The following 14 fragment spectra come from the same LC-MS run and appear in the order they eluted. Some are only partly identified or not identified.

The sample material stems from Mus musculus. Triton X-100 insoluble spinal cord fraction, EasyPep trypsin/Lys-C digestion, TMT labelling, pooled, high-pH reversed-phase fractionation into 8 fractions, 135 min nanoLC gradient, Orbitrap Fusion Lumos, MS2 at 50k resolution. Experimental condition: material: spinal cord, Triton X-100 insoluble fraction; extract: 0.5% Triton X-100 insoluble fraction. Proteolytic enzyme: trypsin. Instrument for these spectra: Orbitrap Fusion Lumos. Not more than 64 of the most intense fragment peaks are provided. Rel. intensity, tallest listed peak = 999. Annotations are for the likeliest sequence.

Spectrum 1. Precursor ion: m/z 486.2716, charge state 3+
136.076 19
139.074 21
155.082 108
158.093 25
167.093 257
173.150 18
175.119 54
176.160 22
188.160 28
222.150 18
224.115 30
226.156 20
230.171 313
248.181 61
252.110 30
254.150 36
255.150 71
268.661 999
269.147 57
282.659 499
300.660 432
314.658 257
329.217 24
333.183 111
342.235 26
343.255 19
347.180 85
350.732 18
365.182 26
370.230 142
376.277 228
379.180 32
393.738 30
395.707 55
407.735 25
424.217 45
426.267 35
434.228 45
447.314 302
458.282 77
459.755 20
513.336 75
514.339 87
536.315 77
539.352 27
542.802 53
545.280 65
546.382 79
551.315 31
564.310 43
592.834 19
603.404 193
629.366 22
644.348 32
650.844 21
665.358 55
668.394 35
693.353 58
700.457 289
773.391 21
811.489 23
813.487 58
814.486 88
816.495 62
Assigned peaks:
376.277	y1
447.314	y2
546.382	y3
603.404	y4
700.457	y5
350.732	y5++
434.228	b2
314.658	b3++
379.180	b4++
811.489	y6-H2O
370.230	b2-CH4SO
564.310	b3-CH4SO
693.353	b4-CH4SO
254.150	internal-PGV
230.171	cleaved tag
Suggested sequence: [TMT6plex]-M[Oxidation]GH[Carbamidomethyl]EPGVAK[TMT6plex] (75%) / other (25%)
Neutral mass: 1455.793 Da

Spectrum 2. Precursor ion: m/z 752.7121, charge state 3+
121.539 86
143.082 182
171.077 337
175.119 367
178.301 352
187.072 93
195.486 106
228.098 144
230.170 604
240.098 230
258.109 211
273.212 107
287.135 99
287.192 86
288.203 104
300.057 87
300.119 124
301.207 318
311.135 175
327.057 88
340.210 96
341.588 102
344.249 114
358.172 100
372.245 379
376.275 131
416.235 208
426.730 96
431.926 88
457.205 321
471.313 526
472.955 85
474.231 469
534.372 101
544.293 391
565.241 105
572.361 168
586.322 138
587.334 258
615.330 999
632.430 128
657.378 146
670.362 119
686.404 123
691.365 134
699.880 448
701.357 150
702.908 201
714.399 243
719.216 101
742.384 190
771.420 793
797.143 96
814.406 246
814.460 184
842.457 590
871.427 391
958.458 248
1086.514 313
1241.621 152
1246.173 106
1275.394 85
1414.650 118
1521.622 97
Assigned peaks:
175.119	y1
474.231	y4
701.357	y7
814.406	y8
871.427	y9
958.458	y10
1086.514	y12
1414.650	y16
287.192	b1
416.235	b2
544.293	b4
615.330	b5
714.399	b6
771.420	b7
842.457	b8
287.135	y2-NH3
457.205	y4-NH3
587.334	a5
686.404	a6
814.460	a8
143.082	internal-P[Oxidation]G-CO
171.077	internal-P[Oxidation]G
187.072	internal-GE
228.098	internal-GP[Oxidation]G
240.098	internal-EAG-H2O
258.109	internal-EAG
300.119	internal-P[Oxidation]GE
230.170	cleaved tag
Suggested sequence: [TMT6plex]-GEAGAVGAP[Oxidation]GSAGASGP[Oxidation]GGLP[Oxidation]GER (70%) / other (30%)
Neutral mass: 2255.114 Da

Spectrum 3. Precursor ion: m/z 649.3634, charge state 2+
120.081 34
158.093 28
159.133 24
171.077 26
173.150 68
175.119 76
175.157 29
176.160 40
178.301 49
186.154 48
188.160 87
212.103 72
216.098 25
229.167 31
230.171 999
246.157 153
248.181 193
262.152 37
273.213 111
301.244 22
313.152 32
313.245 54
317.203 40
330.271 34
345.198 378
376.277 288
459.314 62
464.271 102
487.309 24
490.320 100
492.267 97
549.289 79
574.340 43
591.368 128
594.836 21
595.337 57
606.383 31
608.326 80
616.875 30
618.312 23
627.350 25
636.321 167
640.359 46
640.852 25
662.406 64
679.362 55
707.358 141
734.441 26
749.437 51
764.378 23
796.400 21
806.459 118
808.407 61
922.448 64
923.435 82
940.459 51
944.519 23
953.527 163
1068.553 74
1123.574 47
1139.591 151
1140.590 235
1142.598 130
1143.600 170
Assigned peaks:
376.277	y1
490.320	y2
591.368	y3
662.406	y4
749.437	y5
806.459	y6
953.527	y7
345.198	b1
492.267	b2
549.289	b3
636.321	b4
707.358	b5
808.407	b6
922.448	b7
574.340	y3-NH3
618.312	b4-H2O
317.203	a1
464.271	a2
608.326	a4
679.362	a5
640.359	p-H2O++
640.852	p-NH3++
216.098	internal-GSA
120.081	Imm-F
230.171	cleaved tag
Suggested sequence: [TMT6plex]-DFGSATNK[TMT6plex] (99%)
Chemical formula: C51[13C]8H94N12[15N]2O18 | Mass error: +3.3 ppm | Cleavages seen: 7 of 7 | Neutral mass: 1296.712 Da | Peptide ends: one end was not made by the enzyme | Residues whose order the peaks leave open: none

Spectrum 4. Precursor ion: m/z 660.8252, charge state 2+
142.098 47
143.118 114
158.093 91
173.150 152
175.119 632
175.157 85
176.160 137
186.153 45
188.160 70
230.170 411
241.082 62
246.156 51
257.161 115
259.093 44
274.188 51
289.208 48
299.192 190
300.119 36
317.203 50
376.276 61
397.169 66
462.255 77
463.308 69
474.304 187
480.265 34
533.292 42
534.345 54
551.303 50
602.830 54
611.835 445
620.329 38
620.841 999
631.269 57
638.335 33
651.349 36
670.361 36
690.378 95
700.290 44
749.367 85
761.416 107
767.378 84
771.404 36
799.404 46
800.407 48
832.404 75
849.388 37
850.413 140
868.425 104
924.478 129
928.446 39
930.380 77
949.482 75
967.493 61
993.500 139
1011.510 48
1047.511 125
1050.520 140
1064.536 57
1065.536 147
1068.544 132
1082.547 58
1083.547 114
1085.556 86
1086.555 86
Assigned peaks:
175.119	y1
274.188	y2
474.304	y4
690.378	y6
761.416	y7
924.478	y8
397.169	b1
631.269	b3
158.093	y1-NH3
257.161	y2-NH3
462.255	b2-H3PO4
533.292	b3-H3PO4
620.329	b4-H3PO4
700.290	b4-H2O
749.367	b5-H3PO4
850.413	b6-H3PO4
930.380	b6-H2O
949.482	b7-H3PO4
611.835	p-H3PO4++
230.170	cleaved tag
Suggested sequence: [TMT6plex]-S[Phospho]YASETVVR (99%)
Chemical formula: C51[13C]4H91N13[15N]O21P | Mass error: +2.5 ppm | Cleavages seen: 6 of 8 | Neutral mass: 1319.636 Da | Residues whose order the peaks leave open: S4-E5, T6-V7

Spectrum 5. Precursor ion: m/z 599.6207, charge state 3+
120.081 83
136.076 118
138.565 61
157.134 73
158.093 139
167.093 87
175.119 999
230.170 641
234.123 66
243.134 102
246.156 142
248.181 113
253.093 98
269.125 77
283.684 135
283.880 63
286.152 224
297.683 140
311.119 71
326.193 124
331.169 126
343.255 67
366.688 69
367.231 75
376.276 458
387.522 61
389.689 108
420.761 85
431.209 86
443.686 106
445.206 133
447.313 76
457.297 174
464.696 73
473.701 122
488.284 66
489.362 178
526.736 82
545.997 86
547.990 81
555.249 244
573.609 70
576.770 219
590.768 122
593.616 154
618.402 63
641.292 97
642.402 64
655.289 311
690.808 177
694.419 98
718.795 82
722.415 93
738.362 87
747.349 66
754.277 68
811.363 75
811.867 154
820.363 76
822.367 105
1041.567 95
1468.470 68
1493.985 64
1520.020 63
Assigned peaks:
175.119	y1
488.284	y4
343.255	b1
457.297	b3
297.683	b4++
326.193	b5++
722.415	b6
445.206	b7++
526.736	b8++
555.249	b9++
590.768	b10++
655.289	b11++
690.808	b12++
747.349	b13++
811.867	b14++
158.093	y1-NH3
286.152	y2-H2O
718.795	y14-H2O++
694.419	a6
593.616	p-H2O+++
243.134	internal-LE
136.076	Imm-Y
230.170	cleaved tag
Suggested sequence: [TMT6plex]-IGGHGAEYGAEALER plus a calcium ion in place of two protons (+37.947 Da), site not determined (90%)
Neutral mass: 1795.840 Da

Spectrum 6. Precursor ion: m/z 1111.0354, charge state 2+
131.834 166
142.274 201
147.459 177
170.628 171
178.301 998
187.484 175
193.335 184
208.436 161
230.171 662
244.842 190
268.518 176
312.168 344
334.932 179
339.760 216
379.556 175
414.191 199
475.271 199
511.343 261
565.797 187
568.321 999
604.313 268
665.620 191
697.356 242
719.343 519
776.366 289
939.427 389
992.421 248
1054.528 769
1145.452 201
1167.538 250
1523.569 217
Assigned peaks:
568.321	y6
697.356	y7
1054.528	y11
604.313	b4
719.343	b5
776.366	b6
939.427	b7
1167.538	b9
312.168	y3-NH3
475.271	a3
230.171	cleaved tag
Suggested sequence: [TMT6plex]-SGETN[Deamidated]GYLDGTQAEPAAGPR (90%)
Chemical formula: C90[13C]4H146N25[15N]O36 | Mass error: +2.9 ppm | Cleavages seen: 7 of 19 | Neutral mass: 2220.056 Da | Residues whose order the peaks leave open: S1-T4, L8-D9, G10-A13, P15-R20

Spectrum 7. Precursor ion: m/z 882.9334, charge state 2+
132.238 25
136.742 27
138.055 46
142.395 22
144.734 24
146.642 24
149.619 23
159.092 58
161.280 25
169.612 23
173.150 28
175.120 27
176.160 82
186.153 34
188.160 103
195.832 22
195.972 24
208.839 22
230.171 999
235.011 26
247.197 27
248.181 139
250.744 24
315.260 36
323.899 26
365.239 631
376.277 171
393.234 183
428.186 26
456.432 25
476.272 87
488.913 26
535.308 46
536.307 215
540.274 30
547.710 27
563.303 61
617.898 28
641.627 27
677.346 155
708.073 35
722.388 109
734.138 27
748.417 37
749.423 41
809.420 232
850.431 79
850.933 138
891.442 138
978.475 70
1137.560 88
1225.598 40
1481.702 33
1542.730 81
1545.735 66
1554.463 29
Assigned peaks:
376.277	y1
536.307	y2
722.388	y3
809.420	y4
1137.560	y7
393.234	b1
540.274	b2
476.272	b2-CH4SO
563.303	b3-CH4SO
677.346	b4-CH4SO
891.442	b6-CH4SO
978.475	b7-CH4SO
365.239	a1
850.431	p-CH4SO++
159.092	Imm-W
230.171	cleaved tag
850.933	p-CH4SO++ 13C
Suggested sequence: [TMT6plex]-YM[Oxidation]SNVDSWC[Carbamidomethyl]K[TMT6plex] via the M+1 peak (99%)
Chemical formula: C71[13C]8H120N16[15N]2O23S2 | Cleavages seen: 7 of 9 | Neutral mass: 1763.852 Da (M+1 peak) | Residues whose order the peaks leave open: N4-D6

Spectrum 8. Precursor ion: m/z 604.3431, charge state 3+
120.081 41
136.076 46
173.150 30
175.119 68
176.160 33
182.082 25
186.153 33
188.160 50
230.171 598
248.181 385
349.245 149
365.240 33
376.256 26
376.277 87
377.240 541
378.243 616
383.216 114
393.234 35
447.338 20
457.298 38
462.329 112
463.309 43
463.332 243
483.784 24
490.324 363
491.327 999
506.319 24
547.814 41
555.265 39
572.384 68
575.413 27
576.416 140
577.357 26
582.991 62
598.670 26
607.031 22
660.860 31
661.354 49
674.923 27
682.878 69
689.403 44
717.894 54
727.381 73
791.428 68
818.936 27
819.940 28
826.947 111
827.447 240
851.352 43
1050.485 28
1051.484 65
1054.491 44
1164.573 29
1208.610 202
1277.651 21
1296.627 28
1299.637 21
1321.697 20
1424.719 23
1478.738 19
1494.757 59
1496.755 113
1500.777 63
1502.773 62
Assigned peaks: nothing assigned
Suggested sequence: not identified
Neutral mass: 1810.007 Da

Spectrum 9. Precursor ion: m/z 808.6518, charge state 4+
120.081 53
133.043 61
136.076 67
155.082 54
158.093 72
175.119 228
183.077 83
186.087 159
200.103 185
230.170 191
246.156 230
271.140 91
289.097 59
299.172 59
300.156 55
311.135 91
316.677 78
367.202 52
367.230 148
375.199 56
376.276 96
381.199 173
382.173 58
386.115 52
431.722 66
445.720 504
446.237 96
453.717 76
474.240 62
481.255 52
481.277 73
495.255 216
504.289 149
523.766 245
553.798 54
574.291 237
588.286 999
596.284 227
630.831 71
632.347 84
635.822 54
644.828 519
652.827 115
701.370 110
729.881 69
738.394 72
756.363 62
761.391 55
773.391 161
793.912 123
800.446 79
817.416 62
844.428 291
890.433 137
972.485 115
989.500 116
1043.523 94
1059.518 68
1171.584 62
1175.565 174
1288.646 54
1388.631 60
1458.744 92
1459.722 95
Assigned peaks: nothing assigned
Suggested sequence: not identified
Neutral mass: 3230.578 Da

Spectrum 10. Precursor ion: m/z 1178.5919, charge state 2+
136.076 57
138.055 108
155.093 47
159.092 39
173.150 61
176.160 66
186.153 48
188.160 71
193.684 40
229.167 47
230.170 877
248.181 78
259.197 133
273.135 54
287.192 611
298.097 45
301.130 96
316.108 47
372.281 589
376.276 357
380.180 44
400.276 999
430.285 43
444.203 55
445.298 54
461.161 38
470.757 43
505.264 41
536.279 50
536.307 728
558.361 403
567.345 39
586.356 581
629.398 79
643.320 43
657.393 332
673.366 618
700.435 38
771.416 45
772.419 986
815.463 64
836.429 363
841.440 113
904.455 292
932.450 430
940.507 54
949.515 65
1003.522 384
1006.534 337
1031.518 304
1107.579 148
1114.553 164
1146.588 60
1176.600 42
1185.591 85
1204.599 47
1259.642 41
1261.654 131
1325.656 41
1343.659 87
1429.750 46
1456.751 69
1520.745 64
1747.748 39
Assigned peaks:
376.276	y1
536.307	y2
673.366	y3
836.429	y4
949.515	y5
1006.534	y6
1107.579	y7
1325.656	y9
287.192	b1
400.276	b2
586.356	b3
657.393	b4
772.419	b5
932.450	b6
1031.518	b7
1520.745	b12
1261.654	y9-CH4SO
1114.553	b8-CH4SO
1185.591	b9-CH4SO
1343.659	b11-CH4SO
1456.751	b12-CH4SO
259.197	a1
372.281	a2
558.361	a3
629.398	a4
904.455	a6
1003.522	a7
1146.588	p-CH4SO++
273.135	internal-YH-CO
298.097	internal-HC[Carbamidomethyl]
301.130	internal-YH
461.161	internal-YHC[Carbamidomethyl]
136.076	Imm-Y
159.092	Imm-W
230.170	cleaved tag
Suggested sequence: [TMT6plex]-GLWADC[Carbamidomethyl]VM[Oxidation]ATGLYHC[Carbamidomethyl]K[TMT6plex] (99%)
Chemical formula: C98[13C]8H164N24[15N]2O28S3 | Mass error: +4.8 ppm | Cleavages seen: 14 of 15 | Neutral mass: 2355.169 Da | Residues whose order the peaks leave open: M8-A9

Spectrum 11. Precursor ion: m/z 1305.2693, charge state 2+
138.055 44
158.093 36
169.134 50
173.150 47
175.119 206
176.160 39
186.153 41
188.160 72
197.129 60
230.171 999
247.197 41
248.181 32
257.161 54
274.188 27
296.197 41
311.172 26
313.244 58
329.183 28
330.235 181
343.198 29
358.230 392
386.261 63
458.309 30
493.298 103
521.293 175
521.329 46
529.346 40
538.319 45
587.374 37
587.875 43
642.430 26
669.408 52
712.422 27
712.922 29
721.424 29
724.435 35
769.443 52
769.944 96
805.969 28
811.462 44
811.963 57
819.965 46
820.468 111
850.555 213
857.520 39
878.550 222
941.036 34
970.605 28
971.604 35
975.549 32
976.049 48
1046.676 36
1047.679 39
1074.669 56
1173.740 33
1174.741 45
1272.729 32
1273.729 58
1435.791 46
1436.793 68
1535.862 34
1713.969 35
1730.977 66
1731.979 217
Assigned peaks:
175.119	y1
274.188	y2
458.309	y4
529.346	y5
642.430	y6
857.520	y8
970.605	y9
1272.729	y12
1435.791	y13
1730.977	y16
358.230	b1
521.293	b2
878.550	b3
1074.669	b5
1173.740	b6
769.443	b9++
819.965	b10++
158.093	y1-NH3
257.161	y2-NH3
1713.969	y16-NH3
975.549	b13-NH3++
330.235	a1
493.298	a2
850.555	a3
1046.676	a5
169.134	internal-PV-CO
197.129	internal-PV
296.197	internal-PVV
311.172	internal-NTI-H2O
329.183	internal-NTI
343.198	internal-TIQ
521.329	internal-YK[TMT6plex]
230.171	cleaved tag
769.944	b9++ 13C
820.468	b10++ 13C
971.604	y9 13C
976.049	b13-NH3++ 13C
1047.679	a5 13C
1174.741	b6 13C
1273.729	y12 13C
1436.793	y13 13C
1731.979	y16 13C
Suggested sequence: [TMT6plex]-QYK[TMT6plex]PVVYSNTIQSLAAIVR via the M+1 peak (99%)
Chemical formula: C114[13C]8H200N28[15N]2O32 | Cleavages seen: 14 of 18 | Neutral mass: 2608.524 Da (M+1 peak) | Residues whose order the peaks leave open: P4-V5, S8-N9, Q12-S13, A16-I17

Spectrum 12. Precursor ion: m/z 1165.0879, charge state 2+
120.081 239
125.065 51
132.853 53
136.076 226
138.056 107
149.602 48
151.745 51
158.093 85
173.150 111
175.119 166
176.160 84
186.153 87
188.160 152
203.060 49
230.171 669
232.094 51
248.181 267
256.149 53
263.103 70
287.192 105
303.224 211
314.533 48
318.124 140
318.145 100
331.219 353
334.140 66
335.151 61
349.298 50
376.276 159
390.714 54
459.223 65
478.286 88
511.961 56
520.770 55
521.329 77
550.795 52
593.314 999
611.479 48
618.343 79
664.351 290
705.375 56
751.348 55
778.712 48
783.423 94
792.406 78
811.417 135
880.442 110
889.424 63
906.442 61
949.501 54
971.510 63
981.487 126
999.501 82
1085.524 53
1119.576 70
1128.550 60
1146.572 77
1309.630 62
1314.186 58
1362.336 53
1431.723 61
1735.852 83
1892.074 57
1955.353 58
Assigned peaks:
175.119	y1
335.151	y2
618.343	y5
705.375	y6
792.406	y7
906.442	y8
1735.852	y15
331.219	b1
478.286	b2
593.314	b3
664.351	b4
811.417	b5
999.501	b7
1146.572	b8
1309.630	b9
158.093	y1-NH3
318.124	y2-NH3
889.424	y8-NH3
880.442	b6-H2O
981.487	b7-H2O
1128.550	b8-H2O
303.224	a1
783.423	a5
971.510	a7
232.094	internal-SSG
263.103	internal-FD
334.140	internal-FDA
120.081	Imm-F
136.076	Imm-Y
230.171	cleaved tag
Suggested sequence: [TMT6plex]-TFDAFSTFYLNSSGLIC[Carbamidomethyl]R via the M+1 peak (99%)
Chemical formula: C103[13C]4H159N24[15N]O31S | Cleavages seen: 14 of 17 | Neutral mass: 2328.161 Da (M+1 peak) | Residues whose order the peaks leave open: S6-T7, G14-I16

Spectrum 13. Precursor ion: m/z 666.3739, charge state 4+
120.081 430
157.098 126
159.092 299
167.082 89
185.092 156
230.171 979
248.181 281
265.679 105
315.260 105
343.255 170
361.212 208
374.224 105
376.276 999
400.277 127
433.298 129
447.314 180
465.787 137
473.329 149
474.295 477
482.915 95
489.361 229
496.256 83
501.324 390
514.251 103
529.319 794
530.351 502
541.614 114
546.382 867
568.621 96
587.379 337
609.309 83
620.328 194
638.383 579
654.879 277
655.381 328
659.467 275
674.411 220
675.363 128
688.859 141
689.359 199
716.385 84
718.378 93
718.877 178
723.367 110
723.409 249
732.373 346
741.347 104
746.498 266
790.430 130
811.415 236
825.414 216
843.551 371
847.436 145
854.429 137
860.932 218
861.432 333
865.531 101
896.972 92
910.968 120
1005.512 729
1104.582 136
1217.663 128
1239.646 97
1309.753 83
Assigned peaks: nothing assigned
Suggested sequence: no confident match
Neutral mass: 2661.466 Da

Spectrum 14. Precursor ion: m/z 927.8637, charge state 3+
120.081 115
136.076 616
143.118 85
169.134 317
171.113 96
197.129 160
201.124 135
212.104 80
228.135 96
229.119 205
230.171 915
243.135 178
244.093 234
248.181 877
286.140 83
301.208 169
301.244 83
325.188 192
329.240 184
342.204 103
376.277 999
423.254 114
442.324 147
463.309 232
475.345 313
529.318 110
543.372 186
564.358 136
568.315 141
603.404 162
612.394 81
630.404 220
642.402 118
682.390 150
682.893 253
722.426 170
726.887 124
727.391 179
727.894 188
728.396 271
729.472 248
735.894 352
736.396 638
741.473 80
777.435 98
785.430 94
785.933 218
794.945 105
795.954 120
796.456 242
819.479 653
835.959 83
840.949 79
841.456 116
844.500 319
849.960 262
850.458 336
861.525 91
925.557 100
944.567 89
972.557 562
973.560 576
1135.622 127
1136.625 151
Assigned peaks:
376.277	y1
463.309	y2
564.358	y3
722.426	y5
819.479	y6
329.240	b1
442.324	b2
543.372	b3
630.404	b4
729.472	b5
844.500	b6
972.557	b7
1135.622	b8
612.394	b4-H2O
301.244	a1
944.567	a7
342.204	internal-ELV
136.076	Imm-Y
230.171	cleaved tag
973.560	b7 13C
1136.625	b8 13C
Suggested sequence: [TMT6plex]-VLTSVDQYLELVGNSLPGTTSK[TMT6plex] via the M+2 peak (98%)
Chemical formula: C118[13C]8H209N27[15N]2O40 | Cleavages seen: 13 of 21 | Neutral mass: 2780.569 Da (M+2 peak) | Residues whose order the peaks leave open: L9-L16, G18-T19